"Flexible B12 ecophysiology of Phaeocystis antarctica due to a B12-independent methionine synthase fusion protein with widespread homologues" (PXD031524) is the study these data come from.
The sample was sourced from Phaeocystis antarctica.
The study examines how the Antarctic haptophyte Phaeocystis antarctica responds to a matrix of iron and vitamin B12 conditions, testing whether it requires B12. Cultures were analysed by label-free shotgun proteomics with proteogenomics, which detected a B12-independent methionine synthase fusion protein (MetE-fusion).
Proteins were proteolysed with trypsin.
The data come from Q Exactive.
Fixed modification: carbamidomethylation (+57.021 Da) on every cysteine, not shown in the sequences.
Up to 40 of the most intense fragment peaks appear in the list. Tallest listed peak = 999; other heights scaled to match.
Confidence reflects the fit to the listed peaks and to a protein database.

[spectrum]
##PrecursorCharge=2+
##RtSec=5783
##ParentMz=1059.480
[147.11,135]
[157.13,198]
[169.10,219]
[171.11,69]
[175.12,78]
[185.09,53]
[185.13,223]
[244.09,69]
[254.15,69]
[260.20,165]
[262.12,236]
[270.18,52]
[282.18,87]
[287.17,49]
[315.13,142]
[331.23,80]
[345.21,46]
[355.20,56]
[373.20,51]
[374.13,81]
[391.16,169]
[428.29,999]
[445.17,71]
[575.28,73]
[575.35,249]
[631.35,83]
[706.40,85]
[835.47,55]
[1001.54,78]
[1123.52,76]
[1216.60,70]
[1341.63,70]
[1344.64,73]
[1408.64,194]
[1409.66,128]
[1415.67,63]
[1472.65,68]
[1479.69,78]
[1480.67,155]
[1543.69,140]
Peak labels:
147.11 → y1 +K
260.20 → y2 +I
331.23 → y3 +A
428.29 → y4 +P
575.35 → y5 +F
706.40 → y6 +M
1472.65 → y12
1543.69 → y13 +A
185.13 → b2 +AL
575.28 → b5 +FNE
1408.64 → y12-CH4SO
1479.69 → y13-CH4SO
157.13 → a2
169.10 → internal-PA
244.09 → internal-NE
262.12 → internal-FN
282.18 → internal-PAI
315.13 → internal-NEA
391.16 → internal-FNE
Candidate sequences:
* ALFNEAM(ox)DDM(ox)ELMFPAIK, 0.40
* ALFNEAMDDM(ox)ELM(ox)FPAIK, 0.30
* ALFNEAM(ox)DDMELM(ox)FPAIK, 0.25